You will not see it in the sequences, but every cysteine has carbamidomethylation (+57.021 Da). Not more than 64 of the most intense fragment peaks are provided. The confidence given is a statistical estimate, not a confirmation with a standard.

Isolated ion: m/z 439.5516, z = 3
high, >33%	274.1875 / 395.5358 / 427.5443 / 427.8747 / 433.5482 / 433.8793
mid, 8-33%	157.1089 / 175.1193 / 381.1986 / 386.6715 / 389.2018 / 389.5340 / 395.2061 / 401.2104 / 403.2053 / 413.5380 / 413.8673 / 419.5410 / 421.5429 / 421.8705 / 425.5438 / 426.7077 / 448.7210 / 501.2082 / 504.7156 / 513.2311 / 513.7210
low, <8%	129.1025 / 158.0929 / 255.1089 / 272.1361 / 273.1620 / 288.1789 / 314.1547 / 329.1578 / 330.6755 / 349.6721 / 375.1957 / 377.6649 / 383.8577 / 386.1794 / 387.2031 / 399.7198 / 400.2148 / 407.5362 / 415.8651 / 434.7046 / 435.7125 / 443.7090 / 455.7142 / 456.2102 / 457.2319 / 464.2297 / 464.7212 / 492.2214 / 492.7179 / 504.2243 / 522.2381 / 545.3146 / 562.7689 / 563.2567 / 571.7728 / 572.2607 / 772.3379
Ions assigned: y1-H2O 157.1089 | y1-NH3 158.0929 | y1 175.1193 | int. RD 272.1361 | y4^2 273.1620 | y2 274.1875 | b5^2 329.1578 | y5^2 330.6755 | b6-H2O^2 377.6649 | b3 386.1794 | b6^2 386.6715 | y6-H2O^2 399.7198 | y6-NH3^2 400.2148 | y9^3 401.2104 | parent-H2O^3 433.5482 | parent-NH3^3 433.8793 | b7-H2O^2 455.7142 | b7-NH3^2 456.2102 | y7-H2O^2 457.2319 | b7^2 464.7212 | b4 501.2082 | b8-H2O^2 513.2311 | b8-NH3^2 513.7210 | b8^2 522.2381 | y4 545.3146 | b9-H2O^2 562.7689 | b9-NH3^2 563.2567 | b9^2 571.7728 | b6 772.3379
Leading candidate: DNRDRDRDVR
Reliability: very strong, 99%
Other possibilities: nothing close
Chemical formula: C49H85N23O20
Mass error: -0.9 ppm
Share of listed intensity explained: 49%
Organism: Trichoplusia ni
Precursor neutral mass: 1315.633 Da
Residues whose order the peaks leave open: N2-R3

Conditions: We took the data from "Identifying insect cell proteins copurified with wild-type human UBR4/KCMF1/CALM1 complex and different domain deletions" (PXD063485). Organism of origin: Trichoplusia ni. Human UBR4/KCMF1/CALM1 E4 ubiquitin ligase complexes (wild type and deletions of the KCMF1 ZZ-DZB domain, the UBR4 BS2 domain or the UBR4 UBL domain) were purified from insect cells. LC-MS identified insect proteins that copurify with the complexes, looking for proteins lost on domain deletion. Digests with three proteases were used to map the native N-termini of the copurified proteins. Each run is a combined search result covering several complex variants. Recorded for this sample: strain: High Five cells; material: purified recombinant human UBR4/KCMF1/CALM1 complex with copurified insect proteins; extract: HisTrap affinity and size-exclusion purification. The proteins had been digested by Asp-N. Measured on Orbitrap Exploris 480 (HCD).